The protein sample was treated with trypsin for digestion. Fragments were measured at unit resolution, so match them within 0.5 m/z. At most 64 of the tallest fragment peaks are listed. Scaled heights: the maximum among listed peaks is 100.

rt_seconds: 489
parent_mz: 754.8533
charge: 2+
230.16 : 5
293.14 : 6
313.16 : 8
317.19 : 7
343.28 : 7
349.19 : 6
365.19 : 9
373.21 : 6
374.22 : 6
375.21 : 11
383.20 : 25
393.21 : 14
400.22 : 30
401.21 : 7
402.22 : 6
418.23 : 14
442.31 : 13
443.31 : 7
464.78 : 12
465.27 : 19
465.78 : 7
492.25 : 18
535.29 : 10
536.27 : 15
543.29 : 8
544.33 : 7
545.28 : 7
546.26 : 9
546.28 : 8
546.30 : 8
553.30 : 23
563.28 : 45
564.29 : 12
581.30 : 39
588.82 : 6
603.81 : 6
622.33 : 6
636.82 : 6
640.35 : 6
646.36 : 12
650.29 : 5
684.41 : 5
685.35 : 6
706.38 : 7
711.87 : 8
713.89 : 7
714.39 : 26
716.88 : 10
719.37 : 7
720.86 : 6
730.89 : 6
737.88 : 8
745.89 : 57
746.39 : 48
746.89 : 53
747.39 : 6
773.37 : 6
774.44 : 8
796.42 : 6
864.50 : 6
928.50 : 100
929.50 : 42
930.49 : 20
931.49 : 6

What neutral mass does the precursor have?
1507.692 Da, calculated as (m/z − 1.00728) × 2.

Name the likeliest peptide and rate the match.
1. QTSTYPGQGM(ox)PTPK - 99%

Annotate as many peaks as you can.
442.31 [y_4], 646.36 [y_6], 774.44 [y_7], 928.50 [y_9], 464.78 [y_9++], 546.26 [y_10++], 640.35 [y_12++], 230.16 [b_2], 317.19 [b_3], 418.23 [b_4], 581.30 [b_5], 400.22 [b_4-H2O], 563.28 [b_5-H2O], 553.30 [a_5], 650.29 [a_6], 745.89 [precursor-H2O++], 929.50 [y_9 isotope]

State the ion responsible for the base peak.
That peak, m/z 928.50, is y_9: the last 9 residues (PGQGMPTPK), charge 1+.

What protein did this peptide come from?
Protein SIS1 (SIS1, P25294), residues 307 to 320.

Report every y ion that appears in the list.
y4, y6, y7, y9, y10 and y12.